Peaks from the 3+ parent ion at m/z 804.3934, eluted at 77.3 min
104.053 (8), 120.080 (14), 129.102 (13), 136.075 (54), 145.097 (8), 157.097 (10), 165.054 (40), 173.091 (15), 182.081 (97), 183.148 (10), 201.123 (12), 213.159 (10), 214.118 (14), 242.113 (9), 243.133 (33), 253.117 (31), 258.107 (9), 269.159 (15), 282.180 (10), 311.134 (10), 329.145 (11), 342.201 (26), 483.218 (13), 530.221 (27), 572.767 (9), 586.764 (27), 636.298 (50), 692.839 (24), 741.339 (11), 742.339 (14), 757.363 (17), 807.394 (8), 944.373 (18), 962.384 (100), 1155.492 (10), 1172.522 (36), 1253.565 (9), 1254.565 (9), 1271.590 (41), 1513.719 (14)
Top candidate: GVGMTADTDNPLVLEVVTASSTAY
Posterior probability: 90%
Mods: none; Matched intensity: 63%; Neutral mass: 2410.158 Da; Cleavage: one end was not made by the enzyme; Order not fixed by the main ion series: G1-V2, M4-N10, P11-L12, L14-E15, V16-T22
Fragment ions:
- y1, 182.081
- y2, 253.117
- b2, 157.097
- b3, 214.118
- b10, 962.384
- b12, 1172.522
- b13, 1271.590
- b15, 1513.719
- b10-H2O, 944.373
- b12-NH3, 1155.492
- b13-NH3, 1254.565
- a2, 129.102
- internal-TA-CO, 145.097
- internal-TA, 173.091
- internal-VT, 201.123
- internal-LV, 213.159
- internal-LE, 243.133
- internal-VLE, 342.201
- Imm-M, 104.053
- Imm-Y, 136.075

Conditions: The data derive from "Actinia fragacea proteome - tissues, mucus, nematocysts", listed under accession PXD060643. The sample was prepared from Actinia fragacea. Sample conditions: material: nematocysts; extract: SDT buffer protein extract, trypsin digest. Protein digestion was performed with trypsin. The experiment used Q Exactive HF as its mass spectrometer.